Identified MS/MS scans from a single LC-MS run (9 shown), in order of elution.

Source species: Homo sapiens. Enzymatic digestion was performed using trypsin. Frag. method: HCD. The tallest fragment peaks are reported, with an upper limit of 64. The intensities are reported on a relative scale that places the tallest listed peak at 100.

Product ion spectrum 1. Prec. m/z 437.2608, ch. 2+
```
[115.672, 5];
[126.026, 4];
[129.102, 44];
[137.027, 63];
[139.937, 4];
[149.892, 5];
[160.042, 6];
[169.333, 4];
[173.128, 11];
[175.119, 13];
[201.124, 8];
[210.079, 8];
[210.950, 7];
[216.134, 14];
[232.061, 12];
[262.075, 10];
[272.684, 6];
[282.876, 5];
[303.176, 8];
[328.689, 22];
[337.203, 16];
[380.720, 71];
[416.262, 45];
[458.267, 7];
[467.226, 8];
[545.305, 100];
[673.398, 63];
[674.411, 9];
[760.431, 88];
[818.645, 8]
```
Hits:
* ISKEIQR 0.98
Observed mass: 872.507 Da; Order taken from the database: none
Peaks accounted for: [(545.305, "y4"), (760.431, "y6"), (380.720, "y6++"), (673.398, "y5"), (416.262, "y3"), (328.689, "y5-NH3++"), (337.203, "y5++"), (216.134, "internal SK"), (175.119, "y1"), (173.128, "a2"), (303.176, "y2"), (201.124, "b2"), (458.267, "b4")]

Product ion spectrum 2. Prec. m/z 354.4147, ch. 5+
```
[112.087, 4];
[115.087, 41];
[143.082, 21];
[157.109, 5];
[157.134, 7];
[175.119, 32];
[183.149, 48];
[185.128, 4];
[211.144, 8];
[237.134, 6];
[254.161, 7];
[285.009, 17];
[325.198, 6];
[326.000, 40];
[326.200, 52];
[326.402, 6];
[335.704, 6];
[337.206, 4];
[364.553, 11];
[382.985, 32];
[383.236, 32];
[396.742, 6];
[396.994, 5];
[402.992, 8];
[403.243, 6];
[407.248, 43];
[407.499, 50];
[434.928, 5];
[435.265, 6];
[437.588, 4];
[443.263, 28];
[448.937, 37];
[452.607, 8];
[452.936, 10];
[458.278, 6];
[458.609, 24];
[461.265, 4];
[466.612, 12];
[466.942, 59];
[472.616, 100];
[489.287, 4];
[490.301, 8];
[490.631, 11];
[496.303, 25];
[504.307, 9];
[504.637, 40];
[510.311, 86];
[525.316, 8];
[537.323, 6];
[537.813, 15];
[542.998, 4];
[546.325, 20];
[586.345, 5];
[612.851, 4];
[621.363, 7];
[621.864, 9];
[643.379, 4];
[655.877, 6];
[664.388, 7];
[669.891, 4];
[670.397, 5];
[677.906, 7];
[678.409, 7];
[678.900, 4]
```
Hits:
* AAPIAPRPPARPRLER 0.90
Protein match: Phosphatidylinositol polyphosphate 5-phosphatase type IV (INPP5E, Q9NRR6); Species: Homo sapiens; Observed mass: 1767.037 Da; Order taken from the database: P6-R7, P8-R11, P12-E15
Peaks accounted for: [(472.616, "y12+++"), (510.311, "y13+++"), (326.200, "y14^5 isotope"), (115.087, "a2"), (326.000, "y14^5"), (448.937, "y11+++"), (175.119, "y1"), (143.082, "b2"), (546.325, "y9++"), (537.813, "y9-NH3++"), (364.553, "y9+++"), (664.388, "y11-NH3++"), (326.402, "y14^5 2nd isotope"), (335.704, "y5++"), (325.198, "internal APR"), (537.323, "y9-H2O++"), (670.397, "y5"), (157.109, "y1-H2O"), (489.287, "y8-NH3++"), (112.087, "immonium R-NH3")]

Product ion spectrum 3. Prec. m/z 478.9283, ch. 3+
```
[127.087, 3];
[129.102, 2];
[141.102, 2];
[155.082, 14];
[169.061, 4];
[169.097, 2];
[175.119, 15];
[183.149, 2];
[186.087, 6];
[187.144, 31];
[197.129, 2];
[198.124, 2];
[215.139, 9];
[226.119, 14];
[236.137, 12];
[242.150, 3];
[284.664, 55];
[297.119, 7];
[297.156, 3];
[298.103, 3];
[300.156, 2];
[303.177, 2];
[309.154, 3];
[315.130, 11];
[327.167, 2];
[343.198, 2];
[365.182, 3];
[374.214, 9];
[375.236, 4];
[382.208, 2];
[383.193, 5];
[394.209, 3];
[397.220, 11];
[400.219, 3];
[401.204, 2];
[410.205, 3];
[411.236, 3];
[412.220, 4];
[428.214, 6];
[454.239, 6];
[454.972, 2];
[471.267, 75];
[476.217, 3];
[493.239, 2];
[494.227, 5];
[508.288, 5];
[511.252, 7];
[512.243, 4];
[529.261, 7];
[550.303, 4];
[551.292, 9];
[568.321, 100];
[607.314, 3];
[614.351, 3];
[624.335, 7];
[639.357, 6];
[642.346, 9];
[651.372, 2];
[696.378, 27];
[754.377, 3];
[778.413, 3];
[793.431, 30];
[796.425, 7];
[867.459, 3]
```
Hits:
* TLQGQ[Deamidated]LPGAPPAQR 0.95
Protein match: Phosphatidylinositol polyphosphate 5-phosphatase type IV (INPP5E, Q9NRR6); Species: Homo sapiens; Observed mass: 1433.763 Da; Order taken from the database: T1-L2
Peaks accounted for: [(568.321, "y5"), (471.267, "y4"), (284.664, "y5++"), (187.144, "a2"), (793.431, "y8"), (696.378, "y7"), (175.119, "y1"), (155.082, "internal PG"), (226.119, "internal PGA"), (236.137, "y4++"), (315.130, "internal QGQ[Deamidated]"), (397.220, "y8++"), (551.292, "y5-NH3"), (642.346, "b6"), (374.214, "y3"), (215.139, "b2"), (796.425, "b8"), (511.252, "b5-H2O"), (529.261, "b5"), (624.335, "b6-H2O"), (639.357, "y6"), (454.239, "y4-NH3"), (428.214, "internal LQGQ[Deamidated]"), (186.087, "internal QG"), (383.193, "b4-NH3"), (778.413, "b8-H2O"), (127.087, "internal PG-CO"), (297.156, "internal PAQ"), (867.459, "b9"), (394.209, "internal PPAQ"), (614.351, "a6"), (400.219, "b4"), (242.150, "internal LQ"), (303.177, "y2"), (169.097, "internal AP"), (343.198, "b3"), (141.102, "internal AP-CO"), (382.208, "b4-H2O"), (300.156, "internal GQ[Deamidated]L"), (197.129, "b2-H2O")]

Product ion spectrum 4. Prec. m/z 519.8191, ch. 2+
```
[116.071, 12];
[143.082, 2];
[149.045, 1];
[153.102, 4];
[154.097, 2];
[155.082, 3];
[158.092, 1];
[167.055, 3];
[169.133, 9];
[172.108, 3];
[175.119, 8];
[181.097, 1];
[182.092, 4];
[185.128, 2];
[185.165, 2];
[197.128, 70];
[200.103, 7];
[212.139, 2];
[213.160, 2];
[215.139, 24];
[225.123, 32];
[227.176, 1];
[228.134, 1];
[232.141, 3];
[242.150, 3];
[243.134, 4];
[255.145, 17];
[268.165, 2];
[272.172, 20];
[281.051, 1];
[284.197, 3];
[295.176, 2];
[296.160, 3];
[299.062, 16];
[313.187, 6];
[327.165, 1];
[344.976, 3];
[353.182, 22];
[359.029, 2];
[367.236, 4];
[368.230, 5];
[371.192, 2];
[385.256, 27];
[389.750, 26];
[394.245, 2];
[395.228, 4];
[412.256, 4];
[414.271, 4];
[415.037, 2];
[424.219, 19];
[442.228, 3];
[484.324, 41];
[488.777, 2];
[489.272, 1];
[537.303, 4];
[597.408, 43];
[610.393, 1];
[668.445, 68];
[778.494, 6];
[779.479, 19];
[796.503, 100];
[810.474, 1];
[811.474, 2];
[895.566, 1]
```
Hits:
* [Acetyl]-TVQALVLPR 0.99
Protein match: Phosphatidylinositol polyphosphate 5-phosphatase type IV (INPP5E, Q9NRR6); Species: Homo sapiens; Observed mass: 1037.624 Da; Order taken from the database: none
Peaks accounted for: [(796.503, "y7"), (668.445, "y6"), (597.408, "y5"), (484.324, "y4"), (225.123, "b2-H2O"), (385.256, "y3"), (215.139, "a2"), (353.182, "b3-H2O"), (272.172, "y2"), (779.479, "y7-NH3"), (424.219, "b4-H2O"), (255.145, "y2-NH3"), (116.071, "a1"), (175.119, "y1"), (200.103, "internal QA"), (313.187, "internal QAL"), (368.230, "y3-NH3"), (243.134, "b2"), (412.256, "internal VQAL"), (537.303, "b5-H2O"), (172.108, "internal QA-CO"), (284.197, "internal ALV"), (442.228, "b4"), (185.128, "internal AL"), (185.165, "internal LV-CO"), (371.192, "b3"), (213.160, "internal LV"), (228.134, "internal VQ"), (158.092, "y1-NH3"), (895.566, "y8")]

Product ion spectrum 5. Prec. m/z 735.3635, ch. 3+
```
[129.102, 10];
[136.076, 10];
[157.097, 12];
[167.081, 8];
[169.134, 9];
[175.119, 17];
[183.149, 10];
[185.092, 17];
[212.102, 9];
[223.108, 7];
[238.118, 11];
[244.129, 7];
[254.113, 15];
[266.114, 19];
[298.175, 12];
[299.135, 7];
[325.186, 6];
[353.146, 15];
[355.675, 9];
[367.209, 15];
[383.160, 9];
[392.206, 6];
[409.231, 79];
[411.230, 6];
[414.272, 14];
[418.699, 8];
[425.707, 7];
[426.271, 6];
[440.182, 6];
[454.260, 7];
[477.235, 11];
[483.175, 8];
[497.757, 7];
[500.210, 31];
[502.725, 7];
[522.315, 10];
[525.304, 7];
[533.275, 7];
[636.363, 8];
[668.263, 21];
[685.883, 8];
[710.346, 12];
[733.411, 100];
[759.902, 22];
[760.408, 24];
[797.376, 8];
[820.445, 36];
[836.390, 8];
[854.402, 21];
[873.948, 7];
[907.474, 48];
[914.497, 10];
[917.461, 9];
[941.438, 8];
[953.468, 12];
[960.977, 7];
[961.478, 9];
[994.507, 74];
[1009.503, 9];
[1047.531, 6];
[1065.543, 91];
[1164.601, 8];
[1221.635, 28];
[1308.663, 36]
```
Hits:
* [Acetyl]-GSPSSGGNPLSGVASSSPNLPHR 0.99
Protein match: Phosphatidylinositol polyphosphate 5-phosphatase type IV (INPP5E, Q9NRR6); Species: Homo sapiens; Observed mass: 2203.069 Da; Order taken from the database: G1-S2, G6-N8, P9-L10, G12-V13, P21-H22
Peaks accounted for: [(733.411, "y6"), (1065.543, "y10"), (409.231, "y3"), (994.507, "y9"), (907.474, "y8"), (820.445, "y7"), (1308.663, "y13"), (500.210, "internal PSSGGN"), (1221.635, "y12"), (760.408, "y15++ isotope"), (759.902, "y15++"), (668.263, "b8-H2O"), (266.114, "b3-H2O"), (175.119, "y1"), (185.092, "internal SP"), (353.146, "b4-H2O"), (367.209, "y6++"), (157.097, "internal GV"), (298.175, "internal PLS"), (129.102, "internal GV-CO"), (522.315, "y4"), (917.461, "y19++"), (1009.503, "y21++"), (212.102, "internal NP"), (961.478, "y20++ isotope"), (636.363, "y5"), (167.081, "internal SP-H2O"), (299.135, "internal SPN"), (497.757, "y9++"), (525.304, "internal PLSGVA"), (873.948, "y18++"), (533.275, "y10++"), (244.129, "internal SGV"), (960.977, "y20++"), (392.206, "y3-NH3"), (440.182, "b5-H2O"), (1047.531, "y10-H2O"), (325.186, "internal NPL")]

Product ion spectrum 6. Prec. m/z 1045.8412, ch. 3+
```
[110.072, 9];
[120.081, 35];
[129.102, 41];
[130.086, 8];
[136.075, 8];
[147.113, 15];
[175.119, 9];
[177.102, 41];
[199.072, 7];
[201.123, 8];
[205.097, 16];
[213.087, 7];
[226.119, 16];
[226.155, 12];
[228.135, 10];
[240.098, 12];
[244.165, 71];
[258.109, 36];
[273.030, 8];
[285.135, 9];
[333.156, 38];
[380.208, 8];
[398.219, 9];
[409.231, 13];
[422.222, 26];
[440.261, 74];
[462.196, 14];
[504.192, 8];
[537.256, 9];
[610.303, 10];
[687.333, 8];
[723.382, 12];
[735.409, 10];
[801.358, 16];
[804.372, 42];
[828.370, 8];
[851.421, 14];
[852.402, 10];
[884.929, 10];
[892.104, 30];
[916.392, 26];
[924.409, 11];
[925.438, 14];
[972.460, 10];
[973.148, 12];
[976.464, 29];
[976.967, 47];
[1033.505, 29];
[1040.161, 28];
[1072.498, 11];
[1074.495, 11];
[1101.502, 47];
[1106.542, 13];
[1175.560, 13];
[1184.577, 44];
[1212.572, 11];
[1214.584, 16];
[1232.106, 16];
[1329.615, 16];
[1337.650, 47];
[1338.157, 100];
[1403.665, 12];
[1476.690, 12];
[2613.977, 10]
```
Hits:
* GFQEPDIHFLPSYKFDIGKDTYDSTSK 0.99
Protein match: Phosphatidylinositol polyphosphate 5-phosphatase type IV (INPP5E, Q9NRR6); Species: Homo sapiens; Observed mass: 3134.502 Da; Order taken from the database: G1-F2, P5-H8, F9-L10, P11-K14, G18-K19, T21-Y22, S24-S26
Peaks accounted for: [(1338.157, "y23++ isotope"), (976.967, "y17++ isotope"), (1101.502, "y10"), (1337.650, "y23++"), (1184.577, "b10"), (177.102, "a2"), (129.102, "y1-H2O"), (333.156, "b3"), (120.081, "immonium F"), (976.464, "y17++"), (1040.161, "precursor-NH3+++"), (916.392, "y8"), (422.222, "y4"), (1214.584, "y11"), (1329.615, "y12"), (205.097, "b2"), (801.358, "y7"), (147.113, "y1"), (462.196, "b4"), (1106.542, "y19++"), (1476.690, "y13"), (723.382, "internal PDIHFL"), (924.409, "b8"), (537.256, "y5"), (398.219, "internal IHF"), (110.072, "immonium H"), (130.086, "y1-NH3"), (136.075, "immonium Y")]

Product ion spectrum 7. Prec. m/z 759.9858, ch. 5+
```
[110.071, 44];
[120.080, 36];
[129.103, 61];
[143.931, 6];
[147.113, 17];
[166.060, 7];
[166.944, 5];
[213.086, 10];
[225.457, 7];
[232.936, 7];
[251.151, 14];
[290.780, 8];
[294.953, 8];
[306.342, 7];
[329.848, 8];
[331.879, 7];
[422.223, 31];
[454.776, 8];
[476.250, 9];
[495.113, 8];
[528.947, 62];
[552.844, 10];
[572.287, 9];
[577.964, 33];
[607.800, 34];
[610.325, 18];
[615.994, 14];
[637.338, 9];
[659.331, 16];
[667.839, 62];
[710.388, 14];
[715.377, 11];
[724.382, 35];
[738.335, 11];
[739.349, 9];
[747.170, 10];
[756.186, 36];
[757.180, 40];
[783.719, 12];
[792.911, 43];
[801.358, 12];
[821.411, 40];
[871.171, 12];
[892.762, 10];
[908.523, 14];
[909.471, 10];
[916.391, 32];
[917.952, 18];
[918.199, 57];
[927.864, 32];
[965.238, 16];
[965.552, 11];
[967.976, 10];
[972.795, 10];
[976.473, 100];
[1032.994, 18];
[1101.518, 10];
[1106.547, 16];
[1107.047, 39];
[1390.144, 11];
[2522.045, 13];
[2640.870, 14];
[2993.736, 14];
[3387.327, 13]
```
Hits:
* KGSIFKGFQEPDIHFLPSYKFDIGKDTYDSTSK 0.90
Protein match: Phosphatidylinositol polyphosphate 5-phosphatase type IV (INPP5E, Q9NRR6); Species: Homo sapiens; Observed mass: 3794.893 Da; Order taken from the database: K1-P11, P17-D22, G24-K25, T27-D29, S30-S32
Peaks accounted for: [(976.473, "y17++"), (528.947, "b14+++"), (667.839, "b12++"), (129.103, "y1-H2O"), (110.071, "immonium H"), (792.911, "b14++"), (821.411, "y21+++"), (1107.047, "y19++ isotope"), (120.080, "immonium F"), (724.382, "b13++"), (607.800, "y11++"), (577.964, "b15+++"), (916.391, "y8"), (422.223, "y4"), (1032.994, "y18++"), (610.325, "b11++"), (147.113, "y1"), (1106.547, "y19++"), (659.331, "b12-NH3++"), (251.151, "internal IH"), (783.719, "y20+++"), (801.358, "y7"), (715.377, "b13-H2O++"), (1101.518, "y10"), (213.086, "internal PD"), (476.250, "internal PSYK")]

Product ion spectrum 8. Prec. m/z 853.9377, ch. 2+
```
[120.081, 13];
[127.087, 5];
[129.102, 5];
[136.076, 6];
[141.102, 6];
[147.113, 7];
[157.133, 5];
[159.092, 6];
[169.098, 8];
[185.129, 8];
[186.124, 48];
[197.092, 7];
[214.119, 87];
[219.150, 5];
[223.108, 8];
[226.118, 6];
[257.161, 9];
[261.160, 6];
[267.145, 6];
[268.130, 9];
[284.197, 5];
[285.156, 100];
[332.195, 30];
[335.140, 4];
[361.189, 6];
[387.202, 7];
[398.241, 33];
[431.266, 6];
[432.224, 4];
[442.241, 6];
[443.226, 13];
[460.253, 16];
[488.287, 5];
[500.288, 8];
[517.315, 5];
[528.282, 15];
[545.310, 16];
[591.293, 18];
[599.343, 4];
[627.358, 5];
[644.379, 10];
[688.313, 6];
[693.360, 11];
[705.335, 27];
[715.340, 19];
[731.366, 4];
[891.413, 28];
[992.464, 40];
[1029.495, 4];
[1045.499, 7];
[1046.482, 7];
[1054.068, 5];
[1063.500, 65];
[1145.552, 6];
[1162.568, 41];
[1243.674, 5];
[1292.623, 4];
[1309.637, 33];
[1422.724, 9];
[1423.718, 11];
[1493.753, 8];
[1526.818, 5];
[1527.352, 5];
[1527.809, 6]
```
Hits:
* NVALFVATWNMQGQK 0.99
Protein match: Phosphatidylinositol polyphosphate 5-phosphatase type IV (INPP5E, Q9NRR6); Species: Homo sapiens; Observed mass: 1705.861 Da; Order taken from the database: N1-V2, G13-Q14
Peaks accounted for: [(285.156, "b3"), (214.119, "b2"), (1063.500, "y9"), (186.124, "a2"), (1162.568, "y10"), (992.464, "y8"), (1309.637, "y11"), (398.241, "b4"), (332.195, "y3"), (891.413, "y7"), (705.335, "y6"), (591.293, "y5"), (460.253, "y4"), (545.310, "b5"), (528.282, "b5-NH3"), (443.226, "y4-NH3"), (120.081, "immonium F"), (1423.718, "y12 isotope"), (644.379, "b6"), (1422.724, "y12"), (257.161, "a3"), (268.130, "b3-NH3"), (185.129, "internal AL"), (1493.753, "y13"), (147.113, "y1"), (1046.482, "y9-NH3"), (1045.499, "y9-H2O"), (197.092, "b2-NH3"), (267.145, "b3-H2O"), (431.266, "internal VALF"), (688.313, "y6-NH3"), (261.160, "internal LF"), (442.241, "y4-H2O"), (159.092, "immonium W"), (1145.552, "y10-NH3"), (157.133, "internal AL-CO"), (517.315, "a5"), (129.102, "y1-H2O"), (284.197, "internal VAL"), (1292.623, "y11-NH3")]

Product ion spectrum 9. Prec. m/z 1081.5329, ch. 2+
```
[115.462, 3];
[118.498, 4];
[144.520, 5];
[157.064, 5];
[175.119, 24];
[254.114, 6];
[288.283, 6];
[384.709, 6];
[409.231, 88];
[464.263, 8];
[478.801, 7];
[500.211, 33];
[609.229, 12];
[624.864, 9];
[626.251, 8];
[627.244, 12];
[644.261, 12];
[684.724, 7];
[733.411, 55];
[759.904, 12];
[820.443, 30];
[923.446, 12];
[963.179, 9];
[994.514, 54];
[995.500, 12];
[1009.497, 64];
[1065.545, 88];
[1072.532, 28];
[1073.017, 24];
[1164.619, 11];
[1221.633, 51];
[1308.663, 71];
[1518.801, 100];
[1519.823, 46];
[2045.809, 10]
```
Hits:
* GSPSSGGNPLSGVASSSPNLPHR 0.99
Protein match: Phosphatidylinositol polyphosphate 5-phosphatase type IV (INPP5E, Q9NRR6); Species: Homo sapiens; Observed mass: 2161.051 Da; Order taken from the database: G1-N8, P9-L10, P18-L20, P21-H22
Peaks accounted for: [(1518.801, "y15"), (1065.545, "y10"), (409.231, "y3"), (1308.663, "y13"), (733.411, "y6"), (994.514, "y9"), (1221.633, "y12"), (500.211, "internal PSSGGN"), (820.443, "y7"), (1072.532, "precursor-H2O++"), (1073.017, "precursor-NH3++"), (175.119, "y1"), (759.904, "y15++"), (644.261, "b8"), (1164.619, "y11"), (626.251, "b8-H2O")]